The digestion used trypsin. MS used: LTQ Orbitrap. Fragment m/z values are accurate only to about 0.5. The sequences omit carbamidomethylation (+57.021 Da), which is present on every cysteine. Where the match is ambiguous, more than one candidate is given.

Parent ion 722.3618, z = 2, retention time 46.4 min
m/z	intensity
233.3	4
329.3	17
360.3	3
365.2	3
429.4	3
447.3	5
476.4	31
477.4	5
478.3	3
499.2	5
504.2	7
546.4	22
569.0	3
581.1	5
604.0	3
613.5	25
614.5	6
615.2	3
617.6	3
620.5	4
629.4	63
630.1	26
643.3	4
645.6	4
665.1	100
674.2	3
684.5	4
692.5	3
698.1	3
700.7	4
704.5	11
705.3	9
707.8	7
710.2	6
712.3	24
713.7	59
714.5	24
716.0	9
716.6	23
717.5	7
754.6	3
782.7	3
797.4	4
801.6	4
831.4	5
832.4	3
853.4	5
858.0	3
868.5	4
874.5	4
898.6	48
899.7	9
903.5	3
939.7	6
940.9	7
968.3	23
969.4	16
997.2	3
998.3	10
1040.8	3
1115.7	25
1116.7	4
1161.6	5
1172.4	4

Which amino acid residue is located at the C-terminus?
Arginine (R).

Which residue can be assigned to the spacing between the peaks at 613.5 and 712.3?
The spacing comes out at 98.8. That corresponds to valine (V), residue mass 99.1.

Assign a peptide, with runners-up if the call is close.
#1 DAPYVWVHFPGR (99%)

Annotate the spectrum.
329.3 -> y3 | 429.4 -> b4-H2O | 447.3 -> b4 | 476.4 -> y4 | 477.4 -> y4 13C | 546.4 -> b5 | 613.5 -> y5 | 614.5 -> y5 13C | 629.4 -> y10++ | 665.1 -> y11++ | 704.5 -> a6 | 712.3 -> y6 | 713.7 -> precursor-H2O++ | 831.4 -> b7 | 898.6 -> y7 | 899.7 -> y7 13C | 1115.7 -> b9 | 1116.7 -> b9 13C

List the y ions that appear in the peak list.
y3, y4, y5, y6, y7, y10 and y11.